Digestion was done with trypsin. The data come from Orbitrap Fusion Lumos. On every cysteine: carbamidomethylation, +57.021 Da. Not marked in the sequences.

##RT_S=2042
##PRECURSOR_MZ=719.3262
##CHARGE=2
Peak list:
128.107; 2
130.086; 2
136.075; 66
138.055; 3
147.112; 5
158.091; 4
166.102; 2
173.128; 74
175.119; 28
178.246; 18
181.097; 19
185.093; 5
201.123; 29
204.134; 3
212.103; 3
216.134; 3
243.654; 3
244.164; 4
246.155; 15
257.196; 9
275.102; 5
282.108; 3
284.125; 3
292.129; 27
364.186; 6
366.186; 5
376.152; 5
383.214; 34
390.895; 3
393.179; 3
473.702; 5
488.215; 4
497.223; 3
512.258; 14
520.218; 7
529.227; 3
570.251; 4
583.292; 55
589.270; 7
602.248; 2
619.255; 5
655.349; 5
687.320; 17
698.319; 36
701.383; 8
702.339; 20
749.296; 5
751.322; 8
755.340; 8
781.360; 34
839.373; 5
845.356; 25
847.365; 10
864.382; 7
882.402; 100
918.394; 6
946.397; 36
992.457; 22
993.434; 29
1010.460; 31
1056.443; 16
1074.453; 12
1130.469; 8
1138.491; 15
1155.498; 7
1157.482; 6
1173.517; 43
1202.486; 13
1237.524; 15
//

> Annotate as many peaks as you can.
175.119,y1 +R
246.155,y2 +A
383.214,y3 +H
512.258,y4 +E
583.292,y5 +A
698.319,y6 +D
845.356,y7 +M(+15.99)
946.397,y8 +T
473.702,y8^2
1074.453,y9 +Q
1237.524,y10 +Y
201.123,b2 +SI
364.186,b3 +Y
158.091,y1-17
366.186,y3-17
781.360,y7-64
882.402,y8-64
1010.460,y9-64
1056.443,y9-18
1173.517,y10-64
173.128,a2
687.320,precursor-64^2
292.129,int(YQ)
136.075,Imm-Y

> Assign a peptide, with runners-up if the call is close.
SIYQTM(+15.99)DAEHAR
ID confidence: 0.99
Close rivals: none in contention

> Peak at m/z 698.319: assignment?
m/z: 698.319 | Ion: y6 | Description: the last 6 residues (DAEHAR), charge 1+

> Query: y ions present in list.
y1, y2, y3, y4, y5, y6, y7, y8, y9 and y10.